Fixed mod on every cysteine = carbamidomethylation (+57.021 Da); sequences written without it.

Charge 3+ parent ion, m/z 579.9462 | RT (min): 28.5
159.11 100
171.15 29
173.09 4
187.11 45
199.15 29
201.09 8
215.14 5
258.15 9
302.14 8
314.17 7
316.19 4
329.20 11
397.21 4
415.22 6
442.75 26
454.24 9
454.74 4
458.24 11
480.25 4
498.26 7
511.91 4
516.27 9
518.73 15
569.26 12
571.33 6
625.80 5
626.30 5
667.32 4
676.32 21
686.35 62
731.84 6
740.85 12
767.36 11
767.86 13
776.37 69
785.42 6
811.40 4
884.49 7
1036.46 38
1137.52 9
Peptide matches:
* SVAETLTPEEEHHMK | very strong
Formula: C73H116N20O27S
From protein: Rho guanine nucleotide exchange factor 38 (ARHGEF38, Q9NXL2)
Position in protein: 75-89
Organism: Homo sapiens
Observed mass: 1736.817 Da
Order taken from the database: S1-V2, P8-H12, H13-K15
Peaks accounted for: 415.22 y3; 1036.46 y8; 518.73 y8²⁺; 1137.52 y9; 569.26 y9²⁺; 625.80 y10²⁺; 676.32 y11²⁺; 740.85 y12²⁺; 776.37 y13²⁺; 187.11 b2; 258.15 b3; 667.32 y11-H2O²⁺; 731.84 y12-H2O²⁺; 767.36 y13-H2O²⁺; 159.11 a2; 173.09 int. AE-CO; 201.09 int. AE; 215.14 int. TL; 302.14 int. AET; 316.19 int. TLT; 626.30 y10²⁺ M+1; 767.86 y13-H2O²⁺ M+1

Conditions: Derived from Homo sapiens. MS2 fragmentation method: HCD.